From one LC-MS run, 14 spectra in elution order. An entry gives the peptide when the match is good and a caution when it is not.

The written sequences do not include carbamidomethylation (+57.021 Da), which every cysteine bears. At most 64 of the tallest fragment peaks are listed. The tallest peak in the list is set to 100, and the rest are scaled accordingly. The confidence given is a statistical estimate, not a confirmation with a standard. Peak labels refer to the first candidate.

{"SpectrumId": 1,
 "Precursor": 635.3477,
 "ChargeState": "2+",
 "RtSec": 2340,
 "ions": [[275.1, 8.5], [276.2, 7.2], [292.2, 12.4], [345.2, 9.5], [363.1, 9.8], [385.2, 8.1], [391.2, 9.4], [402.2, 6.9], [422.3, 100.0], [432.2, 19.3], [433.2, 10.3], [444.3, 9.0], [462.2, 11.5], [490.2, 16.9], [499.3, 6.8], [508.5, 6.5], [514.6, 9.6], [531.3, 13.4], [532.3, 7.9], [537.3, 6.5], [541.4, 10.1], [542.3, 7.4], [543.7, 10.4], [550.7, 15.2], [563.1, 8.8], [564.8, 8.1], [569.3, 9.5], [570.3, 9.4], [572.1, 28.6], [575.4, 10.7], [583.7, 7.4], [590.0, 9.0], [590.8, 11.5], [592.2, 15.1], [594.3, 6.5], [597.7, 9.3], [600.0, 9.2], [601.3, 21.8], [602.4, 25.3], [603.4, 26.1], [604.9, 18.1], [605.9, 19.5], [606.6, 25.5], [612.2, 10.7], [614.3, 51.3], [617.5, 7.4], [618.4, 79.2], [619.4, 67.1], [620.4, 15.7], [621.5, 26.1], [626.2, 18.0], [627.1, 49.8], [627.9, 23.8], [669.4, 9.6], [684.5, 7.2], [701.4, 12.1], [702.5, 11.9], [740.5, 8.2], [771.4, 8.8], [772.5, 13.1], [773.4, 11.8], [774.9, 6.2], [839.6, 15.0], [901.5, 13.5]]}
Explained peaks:
432.2,y3
531.3,y4
569.3,b6
602.4,y5
626.2,p-H2O^2+
684.5,y6-NH3
701.4,y6
772.5,y7
Call: VAQAQAVAVQER [0.80]
Observed mass: 1268.681 Da

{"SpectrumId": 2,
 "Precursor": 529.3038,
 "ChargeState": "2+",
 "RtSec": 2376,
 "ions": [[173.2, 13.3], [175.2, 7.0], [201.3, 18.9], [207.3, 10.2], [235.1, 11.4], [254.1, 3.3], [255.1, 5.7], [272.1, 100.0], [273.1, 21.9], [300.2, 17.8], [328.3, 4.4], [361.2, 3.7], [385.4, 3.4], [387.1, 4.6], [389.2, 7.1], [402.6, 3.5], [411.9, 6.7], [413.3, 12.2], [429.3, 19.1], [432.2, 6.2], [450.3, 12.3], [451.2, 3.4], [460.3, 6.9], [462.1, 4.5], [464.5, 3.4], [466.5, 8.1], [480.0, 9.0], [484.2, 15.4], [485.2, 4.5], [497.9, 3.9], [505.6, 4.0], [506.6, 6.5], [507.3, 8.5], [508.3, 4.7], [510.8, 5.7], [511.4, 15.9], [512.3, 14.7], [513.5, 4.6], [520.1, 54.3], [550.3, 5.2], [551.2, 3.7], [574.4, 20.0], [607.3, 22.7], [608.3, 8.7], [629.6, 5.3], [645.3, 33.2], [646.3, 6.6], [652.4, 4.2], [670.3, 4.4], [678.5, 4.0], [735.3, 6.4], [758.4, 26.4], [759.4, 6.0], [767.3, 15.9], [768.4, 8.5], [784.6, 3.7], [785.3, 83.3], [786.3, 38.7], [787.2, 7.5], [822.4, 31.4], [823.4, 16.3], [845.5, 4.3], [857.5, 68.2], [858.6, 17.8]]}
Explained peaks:
173.2,a2
201.3,b2
272.1,a3
300.2,b3
385.4,a4
389.2,y4
413.3,b4
429.3,y9^2+
460.3,y5
484.2,b5
485.2,b5 M+1
520.1,p-H2O^2+
574.4,y6
645.3,y7
646.3,y7 M+1
652.4,b7-NH3
758.4,y8
759.4,y8 M+1
857.5,y9
858.6,y9 M+1
Call: TVVLANAGANK [0.99]
Modified residues: none
Elemental formula: C45H80N14O15
Explained intensity: 49%
Backbone bonds with an ion: 6 of 10
Organism: Myxococcus xanthus
Observed mass: 1056.593 Da

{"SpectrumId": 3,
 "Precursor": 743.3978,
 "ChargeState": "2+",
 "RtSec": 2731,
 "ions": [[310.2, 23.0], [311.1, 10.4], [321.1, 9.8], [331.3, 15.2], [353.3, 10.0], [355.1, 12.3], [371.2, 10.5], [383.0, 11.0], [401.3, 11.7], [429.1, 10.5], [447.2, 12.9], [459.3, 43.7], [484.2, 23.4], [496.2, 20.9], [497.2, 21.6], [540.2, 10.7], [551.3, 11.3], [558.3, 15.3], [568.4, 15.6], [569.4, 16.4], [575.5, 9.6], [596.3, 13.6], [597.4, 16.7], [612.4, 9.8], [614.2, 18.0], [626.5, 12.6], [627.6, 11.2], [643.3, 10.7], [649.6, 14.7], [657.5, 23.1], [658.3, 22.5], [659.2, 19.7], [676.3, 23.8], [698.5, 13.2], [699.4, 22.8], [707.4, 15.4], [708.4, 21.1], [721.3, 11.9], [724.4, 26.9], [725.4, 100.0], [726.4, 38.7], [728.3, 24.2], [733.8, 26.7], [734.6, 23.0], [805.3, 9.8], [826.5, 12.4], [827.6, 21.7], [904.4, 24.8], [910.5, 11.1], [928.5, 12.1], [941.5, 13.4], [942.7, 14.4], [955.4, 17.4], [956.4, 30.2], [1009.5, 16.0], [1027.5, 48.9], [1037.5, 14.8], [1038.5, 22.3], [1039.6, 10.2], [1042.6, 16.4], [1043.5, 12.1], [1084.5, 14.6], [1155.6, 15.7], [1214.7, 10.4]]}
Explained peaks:
331.3,y3
459.3,y4
558.3,y5
657.5,y6
728.3,y7
827.6,y8
910.5,b11-H2O
928.5,b11
1009.5,b12-H2O
1027.5,b12
1155.6,b13
Call: VADAAGSSVAVVKPQS [0.99]
Modified residues: none
Elemental formula: C63H108N18O23
Explained intensity: 21%
Backbone bonds with an ion: 6 of 15
Organism: Myxococcus xanthus
Observed mass: 1484.781 Da

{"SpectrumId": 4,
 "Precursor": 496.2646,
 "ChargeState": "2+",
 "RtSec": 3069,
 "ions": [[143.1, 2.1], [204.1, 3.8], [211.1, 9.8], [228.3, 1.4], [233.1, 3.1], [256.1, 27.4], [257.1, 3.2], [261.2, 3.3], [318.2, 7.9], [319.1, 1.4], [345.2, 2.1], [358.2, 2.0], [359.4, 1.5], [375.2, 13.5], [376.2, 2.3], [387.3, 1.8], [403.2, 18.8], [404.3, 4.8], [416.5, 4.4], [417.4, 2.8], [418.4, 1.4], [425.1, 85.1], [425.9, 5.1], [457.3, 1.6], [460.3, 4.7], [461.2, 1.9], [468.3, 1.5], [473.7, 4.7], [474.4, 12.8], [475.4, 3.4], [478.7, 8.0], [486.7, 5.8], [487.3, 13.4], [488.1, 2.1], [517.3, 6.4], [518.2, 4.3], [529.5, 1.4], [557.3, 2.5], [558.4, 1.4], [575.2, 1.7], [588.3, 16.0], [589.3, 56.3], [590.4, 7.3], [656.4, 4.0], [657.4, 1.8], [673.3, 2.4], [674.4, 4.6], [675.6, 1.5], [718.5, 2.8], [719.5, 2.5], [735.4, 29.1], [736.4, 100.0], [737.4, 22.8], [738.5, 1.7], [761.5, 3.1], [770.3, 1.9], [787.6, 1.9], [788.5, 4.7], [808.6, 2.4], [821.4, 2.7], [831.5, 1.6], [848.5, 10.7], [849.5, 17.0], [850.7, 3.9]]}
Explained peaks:
143.1,b2
204.1,y2
256.1,b3
318.2,y3
375.2,a4
403.2,b4
404.3,b4 M+1
425.1,y8^2+
474.4,y5
475.4,y5 M+1
487.3,p-H2O^2+
557.3,b6-H2O
589.3,y6
590.4,y6 M+1
656.4,b7-H2O
674.4,b7
736.4,y7
737.4,y7 M+1
788.5,b8
849.5,y8
Call: AAIFN(deam)GVNGK [0.95]
Modified residues: deamidation on N5
Elemental formula: C44H70N12O14
Explained intensity: 70%
Backbone bonds with an ion: 6 of 9
Organism: Myxococcus xanthus
Observed mass: 990.515 Da

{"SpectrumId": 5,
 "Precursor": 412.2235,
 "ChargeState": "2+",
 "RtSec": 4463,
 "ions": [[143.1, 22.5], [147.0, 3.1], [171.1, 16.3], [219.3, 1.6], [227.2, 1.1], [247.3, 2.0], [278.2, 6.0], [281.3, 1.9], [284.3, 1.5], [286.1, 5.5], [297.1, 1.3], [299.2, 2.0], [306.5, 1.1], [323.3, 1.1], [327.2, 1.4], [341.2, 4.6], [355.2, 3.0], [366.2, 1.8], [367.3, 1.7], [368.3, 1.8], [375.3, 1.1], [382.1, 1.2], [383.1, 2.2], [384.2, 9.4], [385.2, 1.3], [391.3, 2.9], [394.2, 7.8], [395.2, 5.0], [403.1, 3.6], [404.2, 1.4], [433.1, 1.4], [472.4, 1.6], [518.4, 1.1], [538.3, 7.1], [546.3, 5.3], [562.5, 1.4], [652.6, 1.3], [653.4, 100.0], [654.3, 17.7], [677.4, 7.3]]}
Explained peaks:
143.1,a2
147.0,y1
171.1,b2
278.2,y2
286.1,b3
384.2,y6^2+
391.3,y3
538.3,y4
546.3,b5
653.4,y5
654.3,y5 M+1
677.4,b6
Call: GIDFLMK [0.99]
Modified residues: none
Elemental formula: C38H62N8O10S
Explained intensity: 78%
Backbone bonds with an ion: 6 of 6
Organism: Myxococcus xanthus
Observed mass: 822.432 Da

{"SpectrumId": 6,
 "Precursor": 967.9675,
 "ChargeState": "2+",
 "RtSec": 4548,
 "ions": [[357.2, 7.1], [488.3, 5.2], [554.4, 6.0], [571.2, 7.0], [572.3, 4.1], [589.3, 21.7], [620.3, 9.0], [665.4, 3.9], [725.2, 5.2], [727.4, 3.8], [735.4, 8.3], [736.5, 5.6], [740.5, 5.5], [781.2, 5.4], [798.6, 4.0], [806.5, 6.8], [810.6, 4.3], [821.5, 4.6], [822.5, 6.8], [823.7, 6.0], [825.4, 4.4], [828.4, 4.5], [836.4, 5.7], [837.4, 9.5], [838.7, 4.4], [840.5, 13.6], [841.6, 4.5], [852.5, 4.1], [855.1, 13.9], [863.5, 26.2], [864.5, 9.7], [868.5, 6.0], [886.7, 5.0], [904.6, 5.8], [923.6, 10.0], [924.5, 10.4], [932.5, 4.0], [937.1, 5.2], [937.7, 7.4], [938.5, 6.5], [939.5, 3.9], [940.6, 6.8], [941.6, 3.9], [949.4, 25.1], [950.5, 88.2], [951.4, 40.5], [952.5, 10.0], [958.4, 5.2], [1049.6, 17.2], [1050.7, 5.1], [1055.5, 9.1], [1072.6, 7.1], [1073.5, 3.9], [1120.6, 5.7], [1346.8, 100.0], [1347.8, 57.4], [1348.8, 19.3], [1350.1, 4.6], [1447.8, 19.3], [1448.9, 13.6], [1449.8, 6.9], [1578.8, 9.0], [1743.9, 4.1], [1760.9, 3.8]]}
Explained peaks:
357.2,b3
488.3,b4
571.2,b5-H2O
589.3,b5
620.3,y5
735.4,y6
806.5,y7
863.5,y8
864.5,y8 M+1
868.5,b8-H2O
932.5,y9-H2O
950.5,y9
951.4,y9 M+1
1049.6,y10
1050.7,y10 M+1
1055.5,b10-NH3
1072.6,b10
1073.5,b10 M+1
1120.6,y11
1346.8,y13
1347.8,y13 M+1
1447.8,y14
1448.9,y14 M+1
1578.8,y15
1743.9,b17-NH3
1760.9,b17
Call: NLEMTPEAVSGADFQVAR [0.99]
Modified residues: none
Elemental formula: C82H131N23O29S
Explained intensity: 65%
Backbone bonds with an ion: 11 of 17
Organism: Myxococcus xanthus
Observed mass: 1933.920 Da

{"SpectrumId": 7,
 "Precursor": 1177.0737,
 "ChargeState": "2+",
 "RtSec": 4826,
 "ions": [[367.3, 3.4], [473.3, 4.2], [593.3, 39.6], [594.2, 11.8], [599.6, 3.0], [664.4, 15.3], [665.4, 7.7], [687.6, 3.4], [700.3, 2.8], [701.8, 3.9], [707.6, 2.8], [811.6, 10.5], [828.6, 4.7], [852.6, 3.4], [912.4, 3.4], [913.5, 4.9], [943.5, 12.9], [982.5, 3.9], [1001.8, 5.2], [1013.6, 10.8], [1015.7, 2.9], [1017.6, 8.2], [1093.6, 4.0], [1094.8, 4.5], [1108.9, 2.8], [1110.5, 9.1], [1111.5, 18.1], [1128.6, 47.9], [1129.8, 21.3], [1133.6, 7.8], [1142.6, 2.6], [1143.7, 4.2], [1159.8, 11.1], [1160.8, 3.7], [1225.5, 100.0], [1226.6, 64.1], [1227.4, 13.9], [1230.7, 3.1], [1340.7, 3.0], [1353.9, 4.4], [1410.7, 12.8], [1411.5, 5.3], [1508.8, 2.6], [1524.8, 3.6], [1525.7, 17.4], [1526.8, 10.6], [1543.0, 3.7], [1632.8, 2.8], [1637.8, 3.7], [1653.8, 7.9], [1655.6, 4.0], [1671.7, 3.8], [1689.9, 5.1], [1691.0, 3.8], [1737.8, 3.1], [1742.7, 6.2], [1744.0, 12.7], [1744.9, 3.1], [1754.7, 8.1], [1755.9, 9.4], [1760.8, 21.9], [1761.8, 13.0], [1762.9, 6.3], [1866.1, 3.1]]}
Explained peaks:
367.3,y3
593.3,y5
594.2,y5 M+1
664.4,y6
665.4,y6 M+1
700.3,b6
811.6,b7-NH3 or y7
912.4,y8
943.5,b8
982.5,b9-H2O
1013.6,y9
1110.5,y10-H2O or b10-H2O
1128.6,y10
1225.5,y11
1226.6,y11 M+1
1340.7,b12
1410.7,y13
1411.5,y13 M+1
1524.8,b14-H2O
1525.7,y14
1526.8,y14 M+1
1653.8,y15
1671.7,b15-H2O
1689.9,b15
1691.0,b15 M+1
1737.8,y16-NH3
1744.0,b16-NH3
1744.9,b16-NH3 M+1
1754.7,y16
1755.9,y16 M+1
1760.8,b16
1761.8,b16 M+1
Call: LLLMQTQDGQPDTTFAPEGYK [0.99]
Modified residues: none
Elemental formula: C104H161N25O35S
Explained intensity: 73%
Backbone bonds with an ion: 11 of 20
Organism: Myxococcus xanthus
Observed mass: 2352.133 Da

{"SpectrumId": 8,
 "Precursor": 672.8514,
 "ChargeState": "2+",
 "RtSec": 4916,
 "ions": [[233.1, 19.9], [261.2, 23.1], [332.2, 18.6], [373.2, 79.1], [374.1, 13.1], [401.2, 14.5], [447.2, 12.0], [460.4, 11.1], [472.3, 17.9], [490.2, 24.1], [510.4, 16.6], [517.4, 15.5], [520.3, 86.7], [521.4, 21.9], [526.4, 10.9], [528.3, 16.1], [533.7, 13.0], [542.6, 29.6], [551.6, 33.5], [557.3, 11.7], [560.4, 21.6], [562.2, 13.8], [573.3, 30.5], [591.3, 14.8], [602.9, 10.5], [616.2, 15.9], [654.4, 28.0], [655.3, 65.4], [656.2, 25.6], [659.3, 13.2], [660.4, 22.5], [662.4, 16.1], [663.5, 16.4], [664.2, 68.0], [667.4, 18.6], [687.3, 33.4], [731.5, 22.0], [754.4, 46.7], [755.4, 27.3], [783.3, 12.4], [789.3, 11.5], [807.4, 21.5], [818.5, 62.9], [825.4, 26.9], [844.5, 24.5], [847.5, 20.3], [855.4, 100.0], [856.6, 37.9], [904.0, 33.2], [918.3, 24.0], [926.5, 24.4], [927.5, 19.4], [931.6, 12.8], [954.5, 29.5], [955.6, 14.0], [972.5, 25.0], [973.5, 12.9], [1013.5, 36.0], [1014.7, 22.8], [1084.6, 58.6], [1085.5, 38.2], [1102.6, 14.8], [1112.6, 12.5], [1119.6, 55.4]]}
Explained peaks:
233.1,a2
261.2,b2
332.2,b3
373.2,y3
374.1,y3 M+1
401.2,b4-H2O
472.3,b5-H2O
490.2,b5
520.3,y4
521.4,y4 M+1
573.3,b6-H2O
591.3,b6
660.4,b7-H2O
664.2,p-H2O^2+
667.4,y5
754.4,y6
755.4,y6 M+1
807.4,b8-H2O
825.4,b8
855.4,y7
856.6,y7 M+1
926.5,y8
954.5,b9-H2O
955.6,b9-H2O M+1
972.5,b9
973.5,b9 M+1
1013.5,y9
1014.7,y9 M+1
1084.6,y10
1085.5,y10 M+1
Call: FLASATSFFPTR [0.99]
Modified residues: none
Elemental formula: C64H93N15O17
Explained intensity: 57%
Backbone bonds with an ion: 8 of 11
Organism: Myxococcus xanthus
Observed mass: 1343.688 Da

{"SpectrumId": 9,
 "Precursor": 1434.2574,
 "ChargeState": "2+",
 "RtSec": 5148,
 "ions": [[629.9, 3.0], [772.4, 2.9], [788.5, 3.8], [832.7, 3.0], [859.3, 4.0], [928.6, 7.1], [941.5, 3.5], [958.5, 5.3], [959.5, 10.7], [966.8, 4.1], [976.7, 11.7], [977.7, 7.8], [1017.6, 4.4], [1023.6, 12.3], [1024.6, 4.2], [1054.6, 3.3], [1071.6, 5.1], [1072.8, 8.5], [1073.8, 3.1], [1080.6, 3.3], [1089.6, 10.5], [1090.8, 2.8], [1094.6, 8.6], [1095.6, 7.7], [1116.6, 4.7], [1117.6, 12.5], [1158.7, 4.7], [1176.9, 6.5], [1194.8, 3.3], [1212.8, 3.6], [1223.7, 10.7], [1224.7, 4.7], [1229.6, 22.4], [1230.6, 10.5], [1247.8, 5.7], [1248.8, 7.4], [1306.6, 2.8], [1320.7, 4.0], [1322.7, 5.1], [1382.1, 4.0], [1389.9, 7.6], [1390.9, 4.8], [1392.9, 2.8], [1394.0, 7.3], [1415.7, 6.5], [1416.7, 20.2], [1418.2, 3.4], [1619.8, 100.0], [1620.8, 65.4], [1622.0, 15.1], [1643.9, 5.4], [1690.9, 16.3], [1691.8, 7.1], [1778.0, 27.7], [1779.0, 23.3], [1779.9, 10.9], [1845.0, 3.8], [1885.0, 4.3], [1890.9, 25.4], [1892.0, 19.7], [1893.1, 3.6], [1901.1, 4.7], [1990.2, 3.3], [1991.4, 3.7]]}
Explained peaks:
788.5,b7-H2O
859.3,b8-H2O
958.5,b9-H2O
959.5,b9-NH3
976.7,b9
977.7,b9 M+1
1023.6,y13
1024.6,y13 M+1
1071.6,b10-H2O
1072.8,b10-NH3
1073.8,b10-NH3 M+1
1089.6,b10
1094.6,y14
1158.7,b11-H2O
1223.7,y15
1224.7,y15 M+1
1229.6,b12-H2O
1247.8,b12
1322.7,y16
1619.8,y19
1620.8,y19 M+1
1643.9,b16
1690.9,y20
1691.8,y20 M+1
1778.0,y21
1779.0,y21 M+1
1890.9,y22
1892.0,y22 M+1
1901.1,b19
1990.2,y23
Call: TNVNYTLAVISAPEAVEAGPGAAAAAAAPAK at M+1 [0.90]
Modified residues: none
Elemental formula: C126H204N34O42
Explained intensity: 69%
Backbone bonds with an ion: 10 of 30
Organism: Myxococcus xanthus
Observed mass: 2866.500 Da (M+1 peak)

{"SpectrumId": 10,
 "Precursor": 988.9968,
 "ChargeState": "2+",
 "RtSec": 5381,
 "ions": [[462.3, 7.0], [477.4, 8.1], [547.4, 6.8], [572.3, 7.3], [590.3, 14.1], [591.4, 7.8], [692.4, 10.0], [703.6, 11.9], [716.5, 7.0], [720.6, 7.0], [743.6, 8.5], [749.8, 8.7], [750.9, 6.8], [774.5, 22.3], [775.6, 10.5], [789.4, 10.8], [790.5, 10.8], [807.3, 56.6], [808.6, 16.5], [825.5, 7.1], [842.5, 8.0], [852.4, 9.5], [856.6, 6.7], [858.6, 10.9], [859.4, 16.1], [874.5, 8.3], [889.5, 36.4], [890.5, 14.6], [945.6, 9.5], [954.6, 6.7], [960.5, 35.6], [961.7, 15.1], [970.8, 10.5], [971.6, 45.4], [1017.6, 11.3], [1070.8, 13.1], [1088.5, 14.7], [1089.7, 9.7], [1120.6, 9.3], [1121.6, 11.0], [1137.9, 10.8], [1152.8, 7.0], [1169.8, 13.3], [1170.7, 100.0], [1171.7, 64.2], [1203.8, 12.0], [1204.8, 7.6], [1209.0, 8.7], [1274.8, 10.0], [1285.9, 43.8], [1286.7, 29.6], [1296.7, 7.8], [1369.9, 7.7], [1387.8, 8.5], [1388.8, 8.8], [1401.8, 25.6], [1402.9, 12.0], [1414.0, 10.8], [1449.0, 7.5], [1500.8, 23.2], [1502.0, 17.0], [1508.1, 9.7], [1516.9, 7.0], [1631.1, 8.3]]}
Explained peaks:
462.3,y4
477.4,b4
547.4,b5-NH3
572.3,y5-H2O
590.3,y5
692.4,b6
703.6,y6
774.5,y7
775.6,y7 M+1
789.4,b7-H2O
807.3,b7
889.5,y8
890.5,y8 M+1
960.5,y9
961.7,y9 M+1
1017.6,b9
1088.5,b10
1089.7,b10 M+1
1170.7,y11
1171.7,y11 M+1
1285.9,y12
1286.7,y12 M+1
1369.9,b13-H2O
1387.8,b13
1388.8,b13 M+1
1500.8,y14
1502.0,y14 M+1
Call: IFSESQDPLADALQDSIK [0.99]
Modified residues: none
Elemental formula: C86H137N21O32
Explained intensity: 60%
Backbone bonds with an ion: 9 of 17
Organism: Myxococcus xanthus
Observed mass: 1975.979 Da

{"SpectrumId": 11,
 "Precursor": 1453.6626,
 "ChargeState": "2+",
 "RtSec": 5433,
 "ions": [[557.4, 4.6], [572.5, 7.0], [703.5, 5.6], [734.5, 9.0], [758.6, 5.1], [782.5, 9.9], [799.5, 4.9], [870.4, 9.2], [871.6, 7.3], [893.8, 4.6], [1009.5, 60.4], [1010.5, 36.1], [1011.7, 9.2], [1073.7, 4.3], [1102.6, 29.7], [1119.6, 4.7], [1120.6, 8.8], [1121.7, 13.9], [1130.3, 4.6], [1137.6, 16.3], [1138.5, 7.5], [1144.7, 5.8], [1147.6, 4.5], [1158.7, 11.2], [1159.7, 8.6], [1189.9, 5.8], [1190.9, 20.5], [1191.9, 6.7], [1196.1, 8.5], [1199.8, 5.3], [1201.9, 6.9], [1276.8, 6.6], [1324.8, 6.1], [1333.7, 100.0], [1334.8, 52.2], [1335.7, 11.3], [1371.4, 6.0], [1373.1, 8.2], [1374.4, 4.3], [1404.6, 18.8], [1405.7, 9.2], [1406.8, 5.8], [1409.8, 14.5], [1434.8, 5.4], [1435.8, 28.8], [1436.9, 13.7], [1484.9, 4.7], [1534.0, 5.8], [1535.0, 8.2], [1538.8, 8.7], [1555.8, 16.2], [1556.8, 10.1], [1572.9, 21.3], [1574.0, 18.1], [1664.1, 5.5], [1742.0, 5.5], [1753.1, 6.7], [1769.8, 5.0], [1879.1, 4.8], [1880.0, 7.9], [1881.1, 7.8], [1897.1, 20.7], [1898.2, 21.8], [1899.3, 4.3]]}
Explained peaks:
572.5,b5-H2O
703.5,b6
734.5,y6-H2O
758.6,y13-H2O^2+
782.5,b7-H2O
1009.5,y8
1010.5,y8 M+1
1102.6,y19^2+
1119.6,y9-H2O
1120.6,y9-NH3
1137.6,y9
1138.5,y9 M+1
1333.7,y11
1334.8,y11 M+1
1404.6,y12
1405.7,y12 M+1
1484.9,b13-H2O
1534.0,y13
1555.8,b14-H2O
1742.0,a16
1753.1,b16-NH3
1769.8,b16
1880.0,b17-H2O
Call: ELLSFLPSNN(deam)QEEAPVQPCEDDAFR [0.35]; else ELLSFLPSN(deam)NQEEAPVQPCEDDAFR [0.25]; else ELLSFLPSNNQ(deam)EEAPVQPCEDDAFR [0.25]
Positional isomers that this scan does not fully resolve.
Organism: Myxococcus xanthus
Observed mass: 2905.311 Da

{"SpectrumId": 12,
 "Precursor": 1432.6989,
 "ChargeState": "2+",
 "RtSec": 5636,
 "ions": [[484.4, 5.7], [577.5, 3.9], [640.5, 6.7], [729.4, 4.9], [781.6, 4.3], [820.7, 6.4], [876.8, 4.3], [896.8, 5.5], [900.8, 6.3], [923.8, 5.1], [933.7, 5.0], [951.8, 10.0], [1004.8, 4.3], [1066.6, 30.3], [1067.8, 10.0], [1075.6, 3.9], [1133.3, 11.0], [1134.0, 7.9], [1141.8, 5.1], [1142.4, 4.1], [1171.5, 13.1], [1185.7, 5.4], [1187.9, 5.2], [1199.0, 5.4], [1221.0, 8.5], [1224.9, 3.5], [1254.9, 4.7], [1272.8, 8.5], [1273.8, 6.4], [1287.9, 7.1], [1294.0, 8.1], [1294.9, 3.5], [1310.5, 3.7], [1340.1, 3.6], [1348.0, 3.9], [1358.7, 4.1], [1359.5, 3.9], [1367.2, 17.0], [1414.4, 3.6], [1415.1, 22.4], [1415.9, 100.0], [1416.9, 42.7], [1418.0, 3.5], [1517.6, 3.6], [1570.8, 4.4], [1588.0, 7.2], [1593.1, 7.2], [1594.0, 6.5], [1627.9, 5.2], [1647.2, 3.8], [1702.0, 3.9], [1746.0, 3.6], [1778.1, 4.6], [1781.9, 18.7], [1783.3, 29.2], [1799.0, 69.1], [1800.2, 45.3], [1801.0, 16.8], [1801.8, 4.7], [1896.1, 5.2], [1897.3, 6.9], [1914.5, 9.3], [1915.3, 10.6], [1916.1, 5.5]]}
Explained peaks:
640.5,b7
820.7,b9-H2O
923.8,a10
933.7,b10-H2O
951.8,b10
1066.6,b11
1067.8,b11 M+1
1171.5,b24-H2O^2+
1221.0,b13
1272.8,y11
1273.8,y11 M+1
1348.0,y26^2+
1570.8,y14-NH3
1588.0,y14
1593.1,b17
1594.0,b17 M+1
1627.9,y15-NH3
1702.0,y16
1781.9,y17-NH3
1799.0,y17
1896.1,y18-H2O
Call: AVGELLGPTLDPGGPAFGGNHWTNPYLN [0.75]
Observed mass: 2863.383 Da

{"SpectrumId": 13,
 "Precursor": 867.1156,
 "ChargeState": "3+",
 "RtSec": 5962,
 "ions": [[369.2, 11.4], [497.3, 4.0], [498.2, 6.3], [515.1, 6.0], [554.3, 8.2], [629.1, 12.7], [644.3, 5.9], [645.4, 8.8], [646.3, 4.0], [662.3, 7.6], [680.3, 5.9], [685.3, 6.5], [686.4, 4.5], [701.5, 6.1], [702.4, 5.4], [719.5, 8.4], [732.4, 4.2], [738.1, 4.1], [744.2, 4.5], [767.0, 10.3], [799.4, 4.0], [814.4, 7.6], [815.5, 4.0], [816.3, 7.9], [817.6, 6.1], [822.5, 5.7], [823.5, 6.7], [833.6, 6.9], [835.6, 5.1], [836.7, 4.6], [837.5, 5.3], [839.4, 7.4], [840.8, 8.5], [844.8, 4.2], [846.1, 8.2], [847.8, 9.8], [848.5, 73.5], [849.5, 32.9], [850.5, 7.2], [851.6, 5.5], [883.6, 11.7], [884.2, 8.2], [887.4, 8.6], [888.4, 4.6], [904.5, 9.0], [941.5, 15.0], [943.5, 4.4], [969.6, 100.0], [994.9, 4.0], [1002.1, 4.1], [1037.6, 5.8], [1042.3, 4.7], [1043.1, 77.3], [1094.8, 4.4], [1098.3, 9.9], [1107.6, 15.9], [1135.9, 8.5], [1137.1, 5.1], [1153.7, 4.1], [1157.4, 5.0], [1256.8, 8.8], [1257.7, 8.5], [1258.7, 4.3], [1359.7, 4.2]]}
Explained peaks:
369.2,y3
497.3,y4
498.2,b5-NH3
515.1,b5
554.3,y5
629.1,y11^2+
644.3,b6-H2O
662.3,b6
685.3,y12^2+
701.5,y6
799.4,y14^2+
814.4,y7
815.5,y7 M+1
816.3,b8-H2O
848.5,y15^2+
883.6,y16^2+
887.4,b9-H2O
969.6,y18^2+
1043.1,y19^2+
1098.3,y20-H2O^2+
1256.8,y11
1257.7,y11 M+1
Call: LGDTQFGN(deam)APIDLPMDVLFGKPPR [0.35]
Observed mass: 2598.325 Da

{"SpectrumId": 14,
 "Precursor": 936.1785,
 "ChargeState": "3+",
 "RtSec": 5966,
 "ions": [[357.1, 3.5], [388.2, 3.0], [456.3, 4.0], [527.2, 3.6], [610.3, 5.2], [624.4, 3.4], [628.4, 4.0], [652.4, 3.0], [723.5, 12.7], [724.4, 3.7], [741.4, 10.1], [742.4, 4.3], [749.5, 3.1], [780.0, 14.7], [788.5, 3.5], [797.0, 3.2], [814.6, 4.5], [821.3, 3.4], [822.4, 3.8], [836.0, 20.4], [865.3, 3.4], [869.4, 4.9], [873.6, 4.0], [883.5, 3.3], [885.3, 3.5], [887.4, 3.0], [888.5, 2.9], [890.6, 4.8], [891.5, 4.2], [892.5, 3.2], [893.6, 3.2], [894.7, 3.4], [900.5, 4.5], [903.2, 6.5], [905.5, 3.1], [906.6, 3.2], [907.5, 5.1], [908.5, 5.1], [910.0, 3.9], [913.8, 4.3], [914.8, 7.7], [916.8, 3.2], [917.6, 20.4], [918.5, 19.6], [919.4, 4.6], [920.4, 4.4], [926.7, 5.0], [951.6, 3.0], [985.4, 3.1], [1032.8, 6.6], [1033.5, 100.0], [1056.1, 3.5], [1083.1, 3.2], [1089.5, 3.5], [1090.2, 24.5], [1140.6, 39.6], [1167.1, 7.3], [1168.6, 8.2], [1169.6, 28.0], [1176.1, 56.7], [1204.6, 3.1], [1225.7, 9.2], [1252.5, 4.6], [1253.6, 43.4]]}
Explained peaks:
357.1,b4
388.2,y4
456.3,b5
527.2,b6
610.3,b7-H2O
628.4,b7
723.5,b8-H2O
724.4,b8-H2O M+1
741.4,b8
742.4,b8 M+1
797.0,y15^2+
814.6,y8
836.0,b16^2+
951.6,y9
1033.5,y19^2+
1090.2,y20^2+
1140.6,y21^2+
1176.1,y22^2+
1225.7,y23^2+
Call: LGADVATLPYNVITQ(deam)LANHPLTDAGIK [0.45]; else LGADVATLPYNVITQLAN(deam)HPLTDAGIK [0.20]; else LGADVATLPYN(deam)VITQLANHPLTDAGIK [0.15]
Positional isomers that this scan does not fully resolve.
Organism: Myxococcus xanthus
Observed mass: 2805.514 Da

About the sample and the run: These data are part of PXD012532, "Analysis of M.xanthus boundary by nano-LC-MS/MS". The sample was sourced from Myxococcus xanthus DK 1622. Sample conditions: strain: DK1622; material: colony cells from interaction zone; medium: CTT agar (1.5%); pairing: wild type with wild type (non-boundary); genotype: wild type. The digestion used trypsin. Spectra were recorded on LTQ Orbitrap Velos using CID fragmentation. Fragments were measured at unit resolution, so match them within 0.5 m/z.